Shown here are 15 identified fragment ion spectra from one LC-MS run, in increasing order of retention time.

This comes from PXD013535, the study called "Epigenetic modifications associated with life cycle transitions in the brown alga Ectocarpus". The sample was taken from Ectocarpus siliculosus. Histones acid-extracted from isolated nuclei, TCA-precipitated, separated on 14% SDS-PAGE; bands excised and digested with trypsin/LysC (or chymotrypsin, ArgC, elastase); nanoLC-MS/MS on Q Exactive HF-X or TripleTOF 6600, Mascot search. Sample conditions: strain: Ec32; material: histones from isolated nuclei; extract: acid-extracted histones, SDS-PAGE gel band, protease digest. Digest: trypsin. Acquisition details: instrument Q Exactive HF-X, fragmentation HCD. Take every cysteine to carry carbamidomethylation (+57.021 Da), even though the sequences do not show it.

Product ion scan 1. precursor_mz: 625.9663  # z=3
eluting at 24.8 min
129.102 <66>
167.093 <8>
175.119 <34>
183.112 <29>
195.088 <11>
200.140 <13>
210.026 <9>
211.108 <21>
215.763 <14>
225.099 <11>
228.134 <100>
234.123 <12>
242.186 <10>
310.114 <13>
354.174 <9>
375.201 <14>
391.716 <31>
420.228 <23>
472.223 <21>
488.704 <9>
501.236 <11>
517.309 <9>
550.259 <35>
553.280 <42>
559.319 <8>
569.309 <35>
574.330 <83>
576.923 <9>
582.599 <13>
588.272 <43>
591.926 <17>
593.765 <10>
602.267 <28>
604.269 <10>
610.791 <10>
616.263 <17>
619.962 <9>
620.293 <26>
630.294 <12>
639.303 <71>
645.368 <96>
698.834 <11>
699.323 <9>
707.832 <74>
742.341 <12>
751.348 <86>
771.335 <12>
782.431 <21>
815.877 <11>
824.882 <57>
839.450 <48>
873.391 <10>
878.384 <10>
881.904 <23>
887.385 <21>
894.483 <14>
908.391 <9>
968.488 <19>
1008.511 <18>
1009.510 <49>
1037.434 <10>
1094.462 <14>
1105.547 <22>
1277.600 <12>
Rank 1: LNFSHGDHEGHAGTLQR
Certainty: 0.99
PTMs: none
Chemical formula: C79H118N28O26
Mass error: -0.1 ppm
Organism: Ectocarpus siliculosus
Order not shown by the fragments: T14-Q16
What each peak is: internal HG-CO = 167.093, y1 = 175.119, internal HG = 195.088, a2 = 200.140, b2-NH3 = 211.108, internal SH = 225.099, b2 = 228.134, internal HGD = 310.114, b3 = 375.201, y7²⁺ = 391.716, y8²⁺ = 420.228, y14³⁺ = 501.236, y4 = 517.309, y15³⁺ = 550.259, y10²⁺ = 553.280, y5 = 574.330, y16³⁺ = 588.272, y11²⁺ = 610.791, b11²⁺ = 616.263, precursor-H2O³⁺ = 619.962, precursor-NH3³⁺ = 620.293, y12-H2O²⁺ = 630.294, y12²⁺ = 639.303, y6 = 645.368, y13-H2O²⁺ = 698.834, y13-NH3²⁺ = 699.323, y13²⁺ = 707.832, y14-H2O²⁺ = 742.341, y14²⁺ = 751.348, b7 = 771.335, y7 = 782.431, y15-H2O²⁺ = 815.877, y15²⁺ = 824.882, y8 = 839.450, y16-NH3²⁺ = 873.391, y16²⁺ = 881.904, b8 = 908.391, y9 = 968.488, b9 = 1037.434, b10 = 1094.462, y10 = 1105.547, y12 = 1277.600

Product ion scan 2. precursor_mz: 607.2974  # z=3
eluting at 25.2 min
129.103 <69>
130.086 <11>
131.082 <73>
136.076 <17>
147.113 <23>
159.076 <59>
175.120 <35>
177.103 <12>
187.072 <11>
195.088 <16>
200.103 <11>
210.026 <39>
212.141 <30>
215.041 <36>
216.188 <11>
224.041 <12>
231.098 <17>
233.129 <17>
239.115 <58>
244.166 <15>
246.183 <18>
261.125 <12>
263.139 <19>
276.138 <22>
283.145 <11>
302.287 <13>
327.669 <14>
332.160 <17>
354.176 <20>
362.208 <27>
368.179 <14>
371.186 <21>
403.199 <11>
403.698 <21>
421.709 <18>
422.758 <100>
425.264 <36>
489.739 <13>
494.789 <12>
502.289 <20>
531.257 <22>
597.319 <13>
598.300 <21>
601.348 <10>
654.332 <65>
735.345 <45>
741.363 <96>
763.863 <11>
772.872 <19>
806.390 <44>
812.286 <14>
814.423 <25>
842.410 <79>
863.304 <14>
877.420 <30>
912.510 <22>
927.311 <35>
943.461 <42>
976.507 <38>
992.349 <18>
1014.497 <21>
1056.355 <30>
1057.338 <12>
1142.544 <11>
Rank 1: KM(+15.99)PYAAGAATTSGGDHLR
Certainty: 0.99
PTMs: oxidation on M2
Chemical formula: C76H122N24O26S
Mass error: +1.1 ppm
Organism: Ectocarpus siliculosus
Order not shown by the fragments: K1-M2, P3-A6, G14-D15, H16-L17
What each peak is: immonium Y = 136.076, y1 = 175.120, internal AAG = 200.103, b2-CH4SO = 212.141, internal PY-CO = 233.129, internal PY = 261.125, b2 = 276.138, y6²⁺ = 327.669, internal PYA = 332.160, b7²⁺ = 368.179, y7²⁺ = 371.186, internal PYAA = 403.199, b8²⁺ = 403.698, y8²⁺ = 421.709, y3 = 425.264, b10²⁺ = 489.739, b11-H2O²⁺ = 531.257, y5 = 597.319, y13-H2O²⁺ = 598.300, y6 = 654.332, b7 = 735.345, y7 = 741.363, y16-H2O²⁺ = 763.863, y16²⁺ = 772.872, b8 = 806.390, y8 = 842.410, b9 = 877.420, y9 = 943.461, y10 = 1014.497, y12 = 1142.544

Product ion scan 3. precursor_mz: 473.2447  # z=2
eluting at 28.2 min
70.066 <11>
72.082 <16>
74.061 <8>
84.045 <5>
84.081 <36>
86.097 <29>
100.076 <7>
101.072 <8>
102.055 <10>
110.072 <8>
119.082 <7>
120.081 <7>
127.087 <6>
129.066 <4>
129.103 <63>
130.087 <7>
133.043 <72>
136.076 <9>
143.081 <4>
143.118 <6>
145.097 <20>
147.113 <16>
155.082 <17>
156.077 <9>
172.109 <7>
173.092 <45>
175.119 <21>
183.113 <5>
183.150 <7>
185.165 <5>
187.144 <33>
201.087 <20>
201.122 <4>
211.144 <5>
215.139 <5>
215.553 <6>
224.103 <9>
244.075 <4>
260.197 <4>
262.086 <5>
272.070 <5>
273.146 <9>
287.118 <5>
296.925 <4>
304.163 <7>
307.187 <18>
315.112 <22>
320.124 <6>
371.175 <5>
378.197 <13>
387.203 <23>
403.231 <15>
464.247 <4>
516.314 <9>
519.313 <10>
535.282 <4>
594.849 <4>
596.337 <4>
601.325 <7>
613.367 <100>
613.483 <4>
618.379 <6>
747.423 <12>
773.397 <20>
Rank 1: ATCPIVER
Certainty: 0.99
PTMs: only the fixed ones
Chemical formula: C39H68N12O13S
Mass error: -0.1 ppm
Organism: Ectocarpus siliculosus
Order not shown by the fragments: A1-T2
What each peak is: immonium P = 70.066, immonium V = 72.082, immonium T = 74.061, immonium E-H2O = 84.045, immonium L/I = 86.097, immonium E = 102.055, immonium C(cam) = 133.043, a2 = 145.097, b2-H2O = 155.082, b2 = 173.092, y1 = 175.119, internal PI-CO = 183.150, internal PI = 211.144, internal TC-H2O = 244.075, internal TC = 262.086, y2 = 304.163, y5²⁺ = 307.187, b3-H2O = 315.112, internal CPI = 371.175, y6-H2O²⁺ = 378.197, y6²⁺ = 387.203, y3 = 403.231, y4 = 516.314, y5-NH3 = 596.337, y5 = 613.367, y6 = 773.397

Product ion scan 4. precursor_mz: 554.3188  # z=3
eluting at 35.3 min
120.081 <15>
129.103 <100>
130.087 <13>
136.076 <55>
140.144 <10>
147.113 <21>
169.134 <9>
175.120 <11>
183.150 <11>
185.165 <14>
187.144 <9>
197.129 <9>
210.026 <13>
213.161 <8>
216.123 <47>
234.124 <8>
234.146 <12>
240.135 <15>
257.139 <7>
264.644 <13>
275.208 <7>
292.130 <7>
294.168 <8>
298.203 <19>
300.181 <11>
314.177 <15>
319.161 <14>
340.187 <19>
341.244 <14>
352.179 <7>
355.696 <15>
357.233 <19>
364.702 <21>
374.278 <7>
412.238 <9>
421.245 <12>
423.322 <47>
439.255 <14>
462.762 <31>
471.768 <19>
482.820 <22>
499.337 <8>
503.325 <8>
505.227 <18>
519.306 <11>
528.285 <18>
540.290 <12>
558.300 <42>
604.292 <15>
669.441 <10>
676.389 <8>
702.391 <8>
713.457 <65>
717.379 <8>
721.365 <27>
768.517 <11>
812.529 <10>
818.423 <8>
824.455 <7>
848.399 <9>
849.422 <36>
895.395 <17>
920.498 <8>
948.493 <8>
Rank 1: RVGGSTYQVPIEVKK
Certainty: 0.99
PTMs: none
Chemical formula: C74H125N21O22
Mass error: +2.3 ppm
Organism: Ectocarpus siliculosus
Order not shown by the fragments: R1-T6, P10-I11
What each peak is: y1-H2O = 129.103, y1-NH3 = 130.087, immonium Y = 136.076, y1 = 147.113, y2 = 275.208, internal PIE = 340.187, b7-H2O²⁺ = 352.179, y6²⁺ = 357.233, y3 = 374.278, internal VPIE = 439.255, y4 = 503.325, b6-H2O = 540.290, b6 = 558.300, y6 = 713.457, b7 = 721.365, y7 = 812.529, b8 = 849.422, a9 = 920.498, b9 = 948.493

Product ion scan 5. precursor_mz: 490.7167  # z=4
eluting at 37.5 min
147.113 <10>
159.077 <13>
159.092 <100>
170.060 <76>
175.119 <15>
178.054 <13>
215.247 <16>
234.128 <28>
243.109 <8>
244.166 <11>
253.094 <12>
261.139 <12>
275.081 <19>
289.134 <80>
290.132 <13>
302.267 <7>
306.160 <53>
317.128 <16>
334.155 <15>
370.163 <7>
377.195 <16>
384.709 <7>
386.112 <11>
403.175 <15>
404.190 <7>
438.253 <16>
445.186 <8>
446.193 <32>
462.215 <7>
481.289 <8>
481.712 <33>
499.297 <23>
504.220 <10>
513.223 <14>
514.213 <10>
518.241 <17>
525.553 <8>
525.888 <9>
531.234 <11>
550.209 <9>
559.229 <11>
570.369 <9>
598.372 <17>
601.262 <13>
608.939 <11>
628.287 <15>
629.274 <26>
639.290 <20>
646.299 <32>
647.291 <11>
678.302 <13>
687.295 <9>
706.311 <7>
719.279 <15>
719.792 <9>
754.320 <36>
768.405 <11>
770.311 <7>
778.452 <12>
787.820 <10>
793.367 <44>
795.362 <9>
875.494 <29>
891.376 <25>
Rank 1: ASGGLHNDM(+15.99)AVHDFDMAR
Certainty: 0.90
PTMs: oxidation on M9
Chemical formula: C80H122N26O28S2
Mass error: +0.7 ppm
Organism: Ectocarpus siliculosus
Order not shown by the fragments: A1-S2, G3-L5, H6-V11, F14-D15, M16-A17
What each peak is: b2 = 159.077, y1 = 175.119, y3 = 377.195, y7²⁺ = 446.193, y13³⁺ = 525.553, y13³⁺ M+1 = 525.888, y16³⁺ = 601.262, y5 = 639.290, y6 = 754.320, y13²⁺ = 787.820, y7 = 891.376

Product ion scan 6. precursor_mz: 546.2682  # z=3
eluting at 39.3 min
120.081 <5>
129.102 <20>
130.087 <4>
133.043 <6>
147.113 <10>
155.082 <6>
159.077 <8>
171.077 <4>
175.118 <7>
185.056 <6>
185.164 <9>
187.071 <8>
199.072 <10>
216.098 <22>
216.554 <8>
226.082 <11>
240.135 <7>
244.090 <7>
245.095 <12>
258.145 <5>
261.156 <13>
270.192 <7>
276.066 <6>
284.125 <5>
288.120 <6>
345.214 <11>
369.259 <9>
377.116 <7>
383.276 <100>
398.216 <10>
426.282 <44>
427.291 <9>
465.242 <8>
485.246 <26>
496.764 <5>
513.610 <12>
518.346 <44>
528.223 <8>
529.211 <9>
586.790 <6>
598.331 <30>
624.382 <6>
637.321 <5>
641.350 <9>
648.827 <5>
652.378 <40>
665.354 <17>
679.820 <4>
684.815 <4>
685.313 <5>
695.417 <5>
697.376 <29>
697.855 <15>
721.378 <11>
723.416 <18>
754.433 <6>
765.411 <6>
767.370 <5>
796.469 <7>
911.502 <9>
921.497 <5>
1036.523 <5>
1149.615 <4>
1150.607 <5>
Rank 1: NEPM(+15.99)IDGVKYEPTK
Certainty: 0.90
PTMs: oxidation on M4
Chemical formula: C71H113N17O25S
Mass error: +0.8 ppm
Organism: Ectocarpus siliculosus
Order not shown by the fragments: N1-E2, G7-V8, Y10-E11, P12-T13
What each peak is: y1-H2O = 129.102, y1-NH3 = 130.087, y1 = 147.113, a2 = 216.098, b2-H2O = 226.082, b2 = 244.090, y3 = 345.214, y5 = 637.321, y11²⁺ = 648.827, y6 = 765.411, y8 = 921.497, y9 = 1036.523, y10 = 1149.615
Likely co-fragmented peptide: RIVGPEATGETCDVVISHGGK/4 at m/z 546.28, with y3 = 261.156, b2 = 270.192, b3 = 369.259, y4 = 398.216, b4 = 426.282, y5 = 485.246, y6 = 598.331, b6 = 652.378, b7 = 723.416, y8 = 796.469

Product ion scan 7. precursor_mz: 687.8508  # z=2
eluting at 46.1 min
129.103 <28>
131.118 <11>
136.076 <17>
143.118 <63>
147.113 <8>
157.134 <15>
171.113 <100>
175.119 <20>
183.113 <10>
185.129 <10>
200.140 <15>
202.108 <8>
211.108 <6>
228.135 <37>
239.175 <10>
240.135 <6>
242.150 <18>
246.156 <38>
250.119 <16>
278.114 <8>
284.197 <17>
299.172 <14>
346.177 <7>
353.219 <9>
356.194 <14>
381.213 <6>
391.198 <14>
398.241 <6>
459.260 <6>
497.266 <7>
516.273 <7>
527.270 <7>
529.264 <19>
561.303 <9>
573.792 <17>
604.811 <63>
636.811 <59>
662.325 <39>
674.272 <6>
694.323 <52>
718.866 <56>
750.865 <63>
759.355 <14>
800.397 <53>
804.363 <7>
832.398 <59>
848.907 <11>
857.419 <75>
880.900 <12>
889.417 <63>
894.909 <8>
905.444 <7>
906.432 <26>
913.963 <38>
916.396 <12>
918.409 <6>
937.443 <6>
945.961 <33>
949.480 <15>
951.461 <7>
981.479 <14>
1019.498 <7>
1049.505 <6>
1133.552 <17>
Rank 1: LQNIFTMGHGTR
Certainty: 0.90
PTMs: none
Chemical formula: C59H95N19O17S
Mass error: -0.3 ppm
Organism: Ectocarpus siliculosus
Order not shown by the fragments: L1-Q2, T6-M7, H9-T11
What each peak is: y1 = 175.119, b2 = 242.150, b3 = 356.194, y5 = 527.270, y7 = 759.355, b8 = 905.444, y8 = 906.432, y9 = 1019.498, y10 = 1133.552
Likely co-fragmented peptide: VALNYLDSQPRPGQM(+15.99)EAR/3 at m/z 687.68, with b2 = 171.113, y2 = 246.156, b3 = 284.197, b4 = 398.241, b5 = 561.303, y7 = 804.363

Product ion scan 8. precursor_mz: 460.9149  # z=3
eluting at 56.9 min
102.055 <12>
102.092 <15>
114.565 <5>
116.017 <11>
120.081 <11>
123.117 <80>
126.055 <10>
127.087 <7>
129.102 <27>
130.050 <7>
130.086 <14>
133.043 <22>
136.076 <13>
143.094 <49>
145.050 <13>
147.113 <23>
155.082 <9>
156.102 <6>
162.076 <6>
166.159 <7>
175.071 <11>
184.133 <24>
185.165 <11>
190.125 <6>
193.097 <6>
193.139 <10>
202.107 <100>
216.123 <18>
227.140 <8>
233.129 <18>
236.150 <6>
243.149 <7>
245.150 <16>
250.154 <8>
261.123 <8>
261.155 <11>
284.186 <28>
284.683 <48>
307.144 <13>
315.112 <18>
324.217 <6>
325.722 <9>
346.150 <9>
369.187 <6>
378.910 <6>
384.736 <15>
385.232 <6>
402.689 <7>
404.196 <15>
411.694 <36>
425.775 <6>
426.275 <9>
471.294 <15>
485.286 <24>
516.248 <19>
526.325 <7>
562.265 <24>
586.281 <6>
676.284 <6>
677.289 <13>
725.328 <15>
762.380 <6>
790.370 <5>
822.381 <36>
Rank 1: DSCAHLLLPLNK
Certainty: 0.90
PTMs: only the fixed ones
Chemical formula: C60H101N17O18S
Mass error: -0.2 ppm
Organism: Ectocarpus siliculosus
Order not shown by the fragments: D1-L8, P9-L10
What each peak is: y1-H2O = 129.102, y1-NH3 = 130.086, immonium C(cam) = 133.043, y1 = 147.113, a2 = 175.071, y4²⁺ = 236.150, y2 = 261.155, y4 = 471.294

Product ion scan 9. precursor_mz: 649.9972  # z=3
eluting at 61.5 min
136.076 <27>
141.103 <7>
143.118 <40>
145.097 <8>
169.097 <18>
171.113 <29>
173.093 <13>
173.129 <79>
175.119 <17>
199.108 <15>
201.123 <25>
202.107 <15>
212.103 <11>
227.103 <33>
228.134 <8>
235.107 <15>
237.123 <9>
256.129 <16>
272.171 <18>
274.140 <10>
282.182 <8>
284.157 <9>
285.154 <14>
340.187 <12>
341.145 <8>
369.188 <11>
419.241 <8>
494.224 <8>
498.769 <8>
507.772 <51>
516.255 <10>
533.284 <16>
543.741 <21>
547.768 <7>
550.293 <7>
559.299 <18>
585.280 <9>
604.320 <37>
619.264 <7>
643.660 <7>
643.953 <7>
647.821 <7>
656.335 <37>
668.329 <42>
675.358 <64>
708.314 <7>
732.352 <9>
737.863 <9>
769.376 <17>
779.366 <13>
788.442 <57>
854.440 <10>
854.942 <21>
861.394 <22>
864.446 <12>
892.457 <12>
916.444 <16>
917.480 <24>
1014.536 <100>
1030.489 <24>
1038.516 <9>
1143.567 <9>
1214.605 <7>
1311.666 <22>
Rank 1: SITATYPALNFTPHQMR
Certainty: 0.99
PTMs: none
Chemical formula: C87H134N24O25S
Mass error: +1.3 ppm
Order not shown by the fragments: S1-I2, T3-T5, P13-M16
What each peak is: immonium Y = 136.076, a2 = 173.129, y1 = 175.119, b2 = 201.123, internal TAT-H2O = 256.129, internal TAT = 274.140, internal PAL = 282.182, b3-H2O = 284.157, y11-NH3²⁺ = 647.821, y11²⁺ = 656.335, y5 = 668.329, y12²⁺ = 737.863, y6 = 769.376, y7 = 916.444, y8 = 1030.489, y9 = 1143.567, y10 = 1214.605, y11 = 1311.666

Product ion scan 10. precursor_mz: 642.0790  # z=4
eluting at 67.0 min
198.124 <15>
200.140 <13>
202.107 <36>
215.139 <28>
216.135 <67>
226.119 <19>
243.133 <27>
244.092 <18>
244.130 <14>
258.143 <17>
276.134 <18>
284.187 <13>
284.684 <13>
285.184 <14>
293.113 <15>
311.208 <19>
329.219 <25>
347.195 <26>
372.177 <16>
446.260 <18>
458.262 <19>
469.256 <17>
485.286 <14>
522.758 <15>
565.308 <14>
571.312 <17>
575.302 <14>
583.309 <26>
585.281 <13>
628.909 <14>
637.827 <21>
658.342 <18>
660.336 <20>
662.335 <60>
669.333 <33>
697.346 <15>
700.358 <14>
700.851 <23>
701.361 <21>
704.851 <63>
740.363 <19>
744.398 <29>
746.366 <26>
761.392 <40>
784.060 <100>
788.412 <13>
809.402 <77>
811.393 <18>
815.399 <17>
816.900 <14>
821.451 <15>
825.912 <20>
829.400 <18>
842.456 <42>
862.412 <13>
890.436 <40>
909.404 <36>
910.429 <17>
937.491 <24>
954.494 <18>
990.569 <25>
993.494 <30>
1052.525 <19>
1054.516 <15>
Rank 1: SKLEEAKEEIAGDLDKFSEVAEK
Certainty: 0.99
PTMs: none
Chemical formula: C111H181N27O42
Mass error: +0.4 ppm
Organism: Ectocarpus siliculosus
Order not shown by the fragments: S1-K2, G12-D13, A21-K23
What each peak is: b2-H2O = 198.124, internal AK = 200.140, internal LE-CO = 215.139, b2 = 216.135, internal LE = 243.133, internal AGD = 244.092, internal DK = 244.130, y2-H2O = 258.143, b3-H2O = 311.208, b3 = 329.219, y3 = 347.195, internal LEE = 372.177, y4 = 446.260, b4 = 458.262, y8²⁺ = 469.256, b9²⁺ = 522.758, y5 = 575.302, y10²⁺ = 583.309, precursor-NH3⁴⁺ = 637.827, b6 = 658.342, y18³⁺ = 660.336, y6 = 662.335, y12²⁺ = 669.333, b13²⁺ = 700.851, y13²⁺ = 704.851, b20³⁺ = 740.363, y20³⁺ = 746.366, y14²⁺ = 761.392, y21³⁺ = 784.060, y7 = 809.402, y15-H2O²⁺ = 816.900, y15²⁺ = 825.912, y16²⁺ = 890.436, y8 = 937.491, y17²⁺ = 954.494, y9 = 1052.525, y19²⁺ = 1054.516

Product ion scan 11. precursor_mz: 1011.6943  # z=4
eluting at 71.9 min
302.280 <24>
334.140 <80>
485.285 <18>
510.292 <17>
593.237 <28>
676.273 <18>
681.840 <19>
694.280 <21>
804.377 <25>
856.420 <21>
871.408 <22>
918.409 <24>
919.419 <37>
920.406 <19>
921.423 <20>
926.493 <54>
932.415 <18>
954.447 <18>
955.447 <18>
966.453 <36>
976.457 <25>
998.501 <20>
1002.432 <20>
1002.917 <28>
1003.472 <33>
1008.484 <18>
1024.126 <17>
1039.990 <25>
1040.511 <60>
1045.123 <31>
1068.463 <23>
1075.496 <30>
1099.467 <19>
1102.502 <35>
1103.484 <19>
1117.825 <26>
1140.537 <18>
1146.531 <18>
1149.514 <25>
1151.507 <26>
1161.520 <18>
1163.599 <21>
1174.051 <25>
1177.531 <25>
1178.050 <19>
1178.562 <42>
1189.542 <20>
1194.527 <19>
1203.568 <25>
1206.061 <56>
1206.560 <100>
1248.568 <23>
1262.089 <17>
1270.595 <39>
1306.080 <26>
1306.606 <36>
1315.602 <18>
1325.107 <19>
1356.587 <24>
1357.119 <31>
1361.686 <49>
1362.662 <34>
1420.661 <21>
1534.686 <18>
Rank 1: FADMQTFAGESM(+15.99)TAEGGM(+15.99)AFGYYKDGAHNPTFAYISK
Certainty: 0.90
PTMs: oxidation on M12 and oxidation on M18
Chemical formula: C180H255N43O58S3
Mass error: -0.2 ppm
Organism: Ectocarpus siliculosus
Order not shown by the fragments: F1-D3, M4-Q5, A8-T13, G17-M18, G21-Y22, Y23-K24, D25-N29, P30-A33, Y34-K37
What each peak is: b3 = 334.140, y4 = 510.292, b5 = 593.237, b6-H2O = 676.273, b6 = 694.280, y22³⁺ = 804.377, y15²⁺ = 856.420, y8 = 926.493, y17²⁺ = 966.453, y18²⁺ = 1039.990, y30³⁺ = 1068.463, y19²⁺ = 1075.496, y20-NH3²⁺ = 1140.537, y22-CH4SO²⁺ = 1174.051, y21²⁺ = 1177.531, y22²⁺ = 1206.061, y22²⁺ M+1 = 1206.560, y23-NH3²⁺ = 1262.089, y23²⁺ = 1270.595, y24²⁺ = 1306.080, y13 = 1420.661

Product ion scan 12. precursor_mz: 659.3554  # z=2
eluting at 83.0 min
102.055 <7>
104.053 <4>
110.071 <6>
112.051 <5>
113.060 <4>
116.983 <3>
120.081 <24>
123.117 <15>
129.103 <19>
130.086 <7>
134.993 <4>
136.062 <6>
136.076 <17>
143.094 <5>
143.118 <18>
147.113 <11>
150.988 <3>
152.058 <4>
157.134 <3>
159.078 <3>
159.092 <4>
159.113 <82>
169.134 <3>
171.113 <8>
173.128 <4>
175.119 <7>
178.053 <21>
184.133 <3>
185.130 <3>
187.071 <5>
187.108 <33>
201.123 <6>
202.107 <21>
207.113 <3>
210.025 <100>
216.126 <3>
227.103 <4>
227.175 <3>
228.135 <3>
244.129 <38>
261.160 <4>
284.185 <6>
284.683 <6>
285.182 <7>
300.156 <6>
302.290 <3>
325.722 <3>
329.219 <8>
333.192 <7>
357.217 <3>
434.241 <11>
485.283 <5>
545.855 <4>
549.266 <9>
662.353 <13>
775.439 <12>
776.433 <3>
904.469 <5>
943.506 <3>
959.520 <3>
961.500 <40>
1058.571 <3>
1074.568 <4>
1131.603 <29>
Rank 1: SVGLGEILDTWK
Certainty: 0.99
PTMs: none
Chemical formula: C60H96N14O19
Mass error: -1.0 ppm
Organism: Ectocarpus siliculosus
Order not shown by the fragments: S1-V2
What each peak is: immonium E = 102.055, y1-H2O = 129.103, y1-NH3 = 130.086, internal GL-CO = 143.118, y1 = 147.113, internal GE-CO = 159.078, immonium W = 159.092, a2 = 159.113, internal GL = 171.113, internal GE = 187.071, b2 = 187.108, internal IL = 227.175, internal GLG = 228.135, b3 = 244.129, internal LGE = 300.156, a4 = 329.219, y2 = 333.192, b4 = 357.217, y3 = 434.241, y4 = 549.266, y5 = 662.353, y6 = 775.439, y7 = 904.469, y8 = 961.500, y10 = 1131.603

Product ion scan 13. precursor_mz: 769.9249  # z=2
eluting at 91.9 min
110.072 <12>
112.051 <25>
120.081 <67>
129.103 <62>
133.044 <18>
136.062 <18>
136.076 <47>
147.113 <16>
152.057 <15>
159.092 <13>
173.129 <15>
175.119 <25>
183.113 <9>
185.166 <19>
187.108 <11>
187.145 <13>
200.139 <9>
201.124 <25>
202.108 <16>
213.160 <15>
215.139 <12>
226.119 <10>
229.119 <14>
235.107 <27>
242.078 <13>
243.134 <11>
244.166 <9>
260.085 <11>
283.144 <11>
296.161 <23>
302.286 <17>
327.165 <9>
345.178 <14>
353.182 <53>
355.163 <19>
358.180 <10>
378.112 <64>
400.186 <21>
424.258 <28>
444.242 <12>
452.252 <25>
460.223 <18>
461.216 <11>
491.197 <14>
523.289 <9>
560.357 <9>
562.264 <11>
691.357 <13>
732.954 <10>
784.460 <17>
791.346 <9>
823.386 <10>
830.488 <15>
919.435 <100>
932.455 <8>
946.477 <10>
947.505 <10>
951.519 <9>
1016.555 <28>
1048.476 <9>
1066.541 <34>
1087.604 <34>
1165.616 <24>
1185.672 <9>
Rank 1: (-17.03)-QALGVAGELADTAIVK
Certainty: 0.90
PTMs: cyclisation to pyroglutamate on the N-terminus
Chemical formula: C68H115N17O23
Mass error: +0.0 ppm
Organism: Ectocarpus siliculosus
Order not shown by the fragments: Q1-L3, G7-E8, L9-V15
What each peak is: y1-H2O = 129.103, y1 = 147.113, b3 = 296.161, b4 = 353.182, a5 = 424.258, b5 = 452.252, b6 = 523.289, y8 = 830.488, y10 = 1016.555, y11 = 1087.604

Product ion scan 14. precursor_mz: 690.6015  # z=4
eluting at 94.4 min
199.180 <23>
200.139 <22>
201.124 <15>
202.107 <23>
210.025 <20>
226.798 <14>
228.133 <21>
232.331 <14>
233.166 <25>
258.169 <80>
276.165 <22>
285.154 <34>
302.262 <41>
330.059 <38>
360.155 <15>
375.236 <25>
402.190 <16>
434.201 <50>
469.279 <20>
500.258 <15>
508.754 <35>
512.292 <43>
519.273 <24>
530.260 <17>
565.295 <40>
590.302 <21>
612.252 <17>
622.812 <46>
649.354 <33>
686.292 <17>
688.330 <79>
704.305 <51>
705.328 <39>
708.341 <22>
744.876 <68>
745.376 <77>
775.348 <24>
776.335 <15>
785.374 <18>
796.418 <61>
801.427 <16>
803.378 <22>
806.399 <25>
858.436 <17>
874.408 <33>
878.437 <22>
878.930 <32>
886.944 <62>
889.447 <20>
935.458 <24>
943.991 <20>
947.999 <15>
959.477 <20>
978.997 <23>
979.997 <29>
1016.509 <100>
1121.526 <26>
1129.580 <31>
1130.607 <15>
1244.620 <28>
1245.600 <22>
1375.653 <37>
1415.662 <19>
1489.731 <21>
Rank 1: VSSTEEAVALGNLLMDLGYFHHVTR
Certainty: 0.99
PTMs: none
Chemical formula: C122H191N33O38S
Mass error: +0.7 ppm
Organism: Ectocarpus siliculosus
Order not shown by the fragments: V1-A7, T24-R25
What each peak is: internal NL-CO = 200.139, internal VT = 201.124, internal NL = 228.133, y2 = 276.165, internal LGN = 285.154, internal LMD = 360.155, y3 = 375.236, y8²⁺ = 508.754, y4 = 512.292, y9²⁺ = 565.295, y10²⁺ = 622.812, y5 = 649.354, b7-H2O = 686.292, y11²⁺ = 688.330, b7 = 704.305, y12²⁺ = 744.876, y12²⁺ M+1 = 745.376, b8-H2O = 785.374, y6 = 796.418, y13²⁺ = 801.427, b8 = 803.378, y14²⁺ = 858.436, b9 = 874.408, y15-NH3²⁺ = 878.437, y15-NH3²⁺ M+1 = 878.930, y15²⁺ = 886.944, y7 = 959.477, y17²⁺ = 978.997, y8 = 1016.509, y9 = 1129.580, y10 = 1244.620, y11 = 1375.653

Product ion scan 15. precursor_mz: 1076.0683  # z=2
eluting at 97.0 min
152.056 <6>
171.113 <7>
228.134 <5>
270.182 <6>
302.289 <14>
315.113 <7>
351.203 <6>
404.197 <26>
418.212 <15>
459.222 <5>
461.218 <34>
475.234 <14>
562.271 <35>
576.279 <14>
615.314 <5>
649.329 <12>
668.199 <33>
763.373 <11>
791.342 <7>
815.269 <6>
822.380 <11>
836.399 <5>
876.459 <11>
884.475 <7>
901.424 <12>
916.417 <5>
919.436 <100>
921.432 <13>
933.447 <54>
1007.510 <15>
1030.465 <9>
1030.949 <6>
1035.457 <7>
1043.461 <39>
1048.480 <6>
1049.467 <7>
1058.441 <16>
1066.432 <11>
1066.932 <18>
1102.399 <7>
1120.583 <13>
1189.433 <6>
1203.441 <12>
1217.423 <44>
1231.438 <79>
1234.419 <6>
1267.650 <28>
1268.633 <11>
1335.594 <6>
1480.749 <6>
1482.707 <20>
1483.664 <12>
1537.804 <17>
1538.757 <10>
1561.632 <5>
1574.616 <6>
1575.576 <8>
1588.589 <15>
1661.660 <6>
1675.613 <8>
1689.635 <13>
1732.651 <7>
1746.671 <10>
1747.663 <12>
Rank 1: AVVGSSLGNVFLMLNSPNFGK
Certainty: 0.90
PTMs: none
Chemical formula: C97H155N25O28S
Mass error: +1.2 ppm
Organism: Ectocarpus siliculosus
Order not shown by the fragments: A1-V2, G4-G8, N9-V10, S16-N18, F19-K21
What each peak is: b2 = 171.113, b3 = 270.182, y3 = 351.203, y6 = 649.329, y7 = 763.373, y8 = 876.459, b10 = 884.475, y9 = 1007.510, y10 = 1120.583, y11 = 1267.650, y13 = 1480.749